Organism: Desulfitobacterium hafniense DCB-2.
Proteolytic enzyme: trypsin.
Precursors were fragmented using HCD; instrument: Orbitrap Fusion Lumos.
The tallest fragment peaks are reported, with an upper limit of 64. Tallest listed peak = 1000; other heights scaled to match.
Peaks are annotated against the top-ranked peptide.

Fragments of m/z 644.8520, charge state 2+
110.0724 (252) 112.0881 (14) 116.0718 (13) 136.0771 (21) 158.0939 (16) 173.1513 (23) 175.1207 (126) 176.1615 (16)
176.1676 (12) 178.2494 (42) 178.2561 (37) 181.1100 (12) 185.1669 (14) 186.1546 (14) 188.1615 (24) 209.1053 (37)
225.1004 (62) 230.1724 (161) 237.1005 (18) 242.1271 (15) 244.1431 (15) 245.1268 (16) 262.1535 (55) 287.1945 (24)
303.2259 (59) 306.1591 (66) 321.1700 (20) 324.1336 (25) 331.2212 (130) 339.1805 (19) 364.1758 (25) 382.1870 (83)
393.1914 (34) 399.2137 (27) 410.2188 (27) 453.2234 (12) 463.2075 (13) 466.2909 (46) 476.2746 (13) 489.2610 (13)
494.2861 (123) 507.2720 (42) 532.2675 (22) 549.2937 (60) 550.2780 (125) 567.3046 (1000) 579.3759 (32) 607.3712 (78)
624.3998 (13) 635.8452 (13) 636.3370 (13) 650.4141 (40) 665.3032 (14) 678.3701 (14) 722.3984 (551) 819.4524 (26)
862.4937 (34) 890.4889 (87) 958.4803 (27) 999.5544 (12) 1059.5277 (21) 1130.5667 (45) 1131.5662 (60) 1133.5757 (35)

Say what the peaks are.
110.07 → Imm-H
112.09 → Imm-R-NH3
136.08 → Imm-Y
158.09 → y1-NH3
175.12 → y1
181.11 → internal-AH-CO
209.11 → internal-AH
225.10 → internal-HS
230.17 → intact tag
244.14 → y2-H2O
245.13 → y2-NH3
262.15 → y2
303.23 → a1
306.16 → internal-PAH
331.22 → b1
382.19 → y3-NH3
393.19 → internal-PAHS
399.21 → y3
453.22 → y4-NH3
466.29 → a2
476.27 → b2-H2O
494.29 → b2
549.29 → y5-H2O
550.28 → y5-NH3
567.30 → y5
579.38 → a3
607.37 → b3
635.85 → p-H2O^2
636.34 → p-NH3^2
665.30 → y6-NH3
722.40 → b4
819.45 → b5
862.49 → a6
890.49 → b6
958.48 → y8

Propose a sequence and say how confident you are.
(+229.16)-TYLDPAHSR (99%)

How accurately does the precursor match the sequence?
The error is +9.3 ppm, given a calculated m/z of 644.8460.

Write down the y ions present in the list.
y1, y2, y3, y5 and y8.

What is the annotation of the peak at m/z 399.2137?
m/z 399.2137 is identified as y3, representing the last 3 residues (HSR), charge 1+.

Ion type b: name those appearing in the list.
b1, b2, b3, b4, b5 and b6.